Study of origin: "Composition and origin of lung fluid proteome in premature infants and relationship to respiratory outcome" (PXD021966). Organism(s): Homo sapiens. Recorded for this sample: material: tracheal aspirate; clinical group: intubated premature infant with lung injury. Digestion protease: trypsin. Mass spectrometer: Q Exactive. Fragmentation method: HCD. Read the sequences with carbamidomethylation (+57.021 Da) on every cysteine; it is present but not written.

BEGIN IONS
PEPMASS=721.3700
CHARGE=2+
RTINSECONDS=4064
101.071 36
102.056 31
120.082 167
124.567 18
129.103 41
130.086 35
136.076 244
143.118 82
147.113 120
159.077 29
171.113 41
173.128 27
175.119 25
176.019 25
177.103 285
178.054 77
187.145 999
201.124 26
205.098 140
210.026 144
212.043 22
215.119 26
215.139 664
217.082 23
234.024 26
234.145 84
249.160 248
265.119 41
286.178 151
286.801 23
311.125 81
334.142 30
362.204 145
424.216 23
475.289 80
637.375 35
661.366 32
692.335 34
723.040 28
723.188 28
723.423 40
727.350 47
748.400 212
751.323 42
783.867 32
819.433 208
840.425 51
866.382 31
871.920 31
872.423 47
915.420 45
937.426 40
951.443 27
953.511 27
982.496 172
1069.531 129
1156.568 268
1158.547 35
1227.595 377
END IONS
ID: TLASSYASWIQSK
Reliability: confident
Could also be: none in contention
Mods: none | Formula: C65H100N16O21 | Mass error: +0.4 ppm | Bond coverage: 11 of 12 | Protein: Prostasin (PRSS8, Q16651) | Organism: Homo sapiens | Measured neutral mass: 1440.725 Da | Peptide ends: one end was not made by the enzyme | Residues the ladder does not order: T1-L2
Assigned peaks:
y1: 147.113
y2: 234.145
y3: 362.204
y4: 475.289
y5: 661.366
y6: 748.400
y7: 819.433
y8: 982.496
y9: 1069.531
y10: 1156.568
y11: 1227.595
b2: 215.139
b3: 286.178
y1-18: 129.103
y1-17: 130.086
a2: 187.145
AS internal: 159.077
immonium Q: 101.071
immonium Y: 136.076